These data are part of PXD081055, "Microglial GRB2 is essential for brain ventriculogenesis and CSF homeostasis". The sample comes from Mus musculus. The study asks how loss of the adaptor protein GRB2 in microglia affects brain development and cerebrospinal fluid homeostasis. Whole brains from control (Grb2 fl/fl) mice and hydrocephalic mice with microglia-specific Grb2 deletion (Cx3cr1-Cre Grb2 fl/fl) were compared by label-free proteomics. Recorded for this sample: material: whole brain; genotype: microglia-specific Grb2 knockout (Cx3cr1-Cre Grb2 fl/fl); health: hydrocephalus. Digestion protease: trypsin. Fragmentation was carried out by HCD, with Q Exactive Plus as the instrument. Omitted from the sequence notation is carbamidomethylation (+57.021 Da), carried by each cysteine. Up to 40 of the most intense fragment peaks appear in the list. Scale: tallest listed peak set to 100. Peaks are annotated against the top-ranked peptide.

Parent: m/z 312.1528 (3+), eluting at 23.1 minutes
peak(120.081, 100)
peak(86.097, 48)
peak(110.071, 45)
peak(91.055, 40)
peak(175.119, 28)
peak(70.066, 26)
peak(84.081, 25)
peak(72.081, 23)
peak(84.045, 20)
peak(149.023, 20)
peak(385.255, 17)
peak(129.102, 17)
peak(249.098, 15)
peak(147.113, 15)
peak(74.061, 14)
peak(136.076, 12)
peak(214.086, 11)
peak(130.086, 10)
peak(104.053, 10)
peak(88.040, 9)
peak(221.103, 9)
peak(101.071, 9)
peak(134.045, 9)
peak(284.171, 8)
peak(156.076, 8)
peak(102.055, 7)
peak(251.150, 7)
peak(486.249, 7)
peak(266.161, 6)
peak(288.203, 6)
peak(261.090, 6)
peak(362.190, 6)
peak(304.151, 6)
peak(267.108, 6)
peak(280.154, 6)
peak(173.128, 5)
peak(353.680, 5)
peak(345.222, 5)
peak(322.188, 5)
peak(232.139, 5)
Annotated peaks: 147.113 (y1+ +K) | 74.061 (y1++) | 284.171 (y2+ +H) | 129.102 (y1-H2O+) | 130.086 (y1-NH3+) | 266.161 (y2-H2O+) | 84.045 (immonium E-H2O) | 84.081 (immonium K-NH3) | 86.097 (immonium L/I) | 102.055 (immonium E) | 104.053 (immonium M) | 110.071 (immonium H) | 120.081 (immonium F)
Call: FM[Oxidation]NELHK (confidence 85%)
Precursor error: -1.4 ppm; Bond coverage: 2 of 6; Species: Mus musculus; Stretches of unproven order: F1-L5